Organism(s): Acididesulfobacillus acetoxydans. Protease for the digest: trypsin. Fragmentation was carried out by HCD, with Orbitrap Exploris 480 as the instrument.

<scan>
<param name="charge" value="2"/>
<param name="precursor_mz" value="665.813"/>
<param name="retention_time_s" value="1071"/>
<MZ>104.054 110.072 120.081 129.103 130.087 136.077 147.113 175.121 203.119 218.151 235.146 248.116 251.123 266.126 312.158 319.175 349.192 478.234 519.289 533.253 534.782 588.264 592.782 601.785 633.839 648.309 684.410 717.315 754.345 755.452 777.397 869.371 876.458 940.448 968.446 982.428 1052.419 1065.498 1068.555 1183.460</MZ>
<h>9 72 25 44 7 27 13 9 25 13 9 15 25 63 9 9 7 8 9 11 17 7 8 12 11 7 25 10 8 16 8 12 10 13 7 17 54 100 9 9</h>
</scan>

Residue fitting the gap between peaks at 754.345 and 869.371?
The difference is 115.026, which corresponds to aspartate (D), residue mass 115.027.

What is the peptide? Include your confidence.
AGHPVDFEEMAK
Reliability: near certain, 99%

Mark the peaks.
y9+ 1065.498; imm. H 110.072; b3+ 266.126; y1-H2O+ 129.103; imm. F 120.081; b9+ 982.428; b3-H2O+ 248.116; y1+ 147.113; y2+ 218.151; y10++ 601.785; y7+ 869.371; y9++ 533.253; PVDFEE internal 717.315; imm. M 104.054; PVD internal 312.158; y10-H2O++ 592.782; y4+ 478.234; y6+ 754.345; y1-NH3+ 130.087; y8+ 968.446; PVDFE internal 588.264; y3+ 349.192

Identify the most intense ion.
The peak at m/z 1065.498 is the ion y9+, which here means the last 9 residues (PVDFEEMAK), charge 1+.

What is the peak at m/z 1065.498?
m/z 1065.498 is identified as y9+, representing the last 9 residues (PVDFEEMAK), charge 1+.

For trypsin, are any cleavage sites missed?
No missed cleavages.

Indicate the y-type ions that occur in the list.
y1, y2, y3, y4, y6, y7, y8, y9 and y10.